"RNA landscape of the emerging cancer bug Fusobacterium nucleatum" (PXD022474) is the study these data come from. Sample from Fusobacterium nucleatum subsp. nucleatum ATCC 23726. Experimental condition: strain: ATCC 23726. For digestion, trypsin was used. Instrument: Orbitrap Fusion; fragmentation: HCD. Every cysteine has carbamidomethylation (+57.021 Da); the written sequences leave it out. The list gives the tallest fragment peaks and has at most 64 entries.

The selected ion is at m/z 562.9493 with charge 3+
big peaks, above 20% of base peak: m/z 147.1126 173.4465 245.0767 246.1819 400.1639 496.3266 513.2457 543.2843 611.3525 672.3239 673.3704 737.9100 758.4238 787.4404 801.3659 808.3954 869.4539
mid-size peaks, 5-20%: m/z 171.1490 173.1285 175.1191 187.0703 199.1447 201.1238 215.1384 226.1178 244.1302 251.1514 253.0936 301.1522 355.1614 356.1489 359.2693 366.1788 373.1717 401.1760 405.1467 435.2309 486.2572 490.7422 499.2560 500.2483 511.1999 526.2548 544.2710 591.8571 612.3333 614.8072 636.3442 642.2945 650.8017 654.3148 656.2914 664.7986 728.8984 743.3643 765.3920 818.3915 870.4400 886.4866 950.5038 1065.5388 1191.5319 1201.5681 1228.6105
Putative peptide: KDELGEEQFDHIVK (confidence 50%) / KDEIGEEQFDHIVK (confidence 50%)
I/L variants: identical fragment masses.
Precursor neutral mass: 1685.826 Da
Assignments for the first candidate: 147.1126 = y1, 672.3239 = b6, 758.4238 = y6, 611.3525 = y5, 496.3266 = y4, 245.0767 = internal DE, 801.3659 = b7, 246.1819 = y2, 869.4539 = y7-NH3, 543.2843 = b5, 400.1639 = internal FDH, 513.2457 = internal FDHI, 486.2572 = b4, 1191.5319 = b10, 366.1788 = internal DHI, 244.1302 = b2, 187.0703 = internal GE, 253.0936 = internal DH, 886.4866 = y7, 1201.5681 = y10, 664.7986 = b11 2+, 435.2309 = y7-NH3 2+, 355.1614 = b3-H2O, 373.1717 = b3, 356.1489 = b3-NH3, 251.1514 = internal HI, 499.2560 = y8-H2O 2+, 359.2693 = y3, 654.3148 = b6-H2O, 526.2548 = b5-NH3, 226.1178 = b2-H2O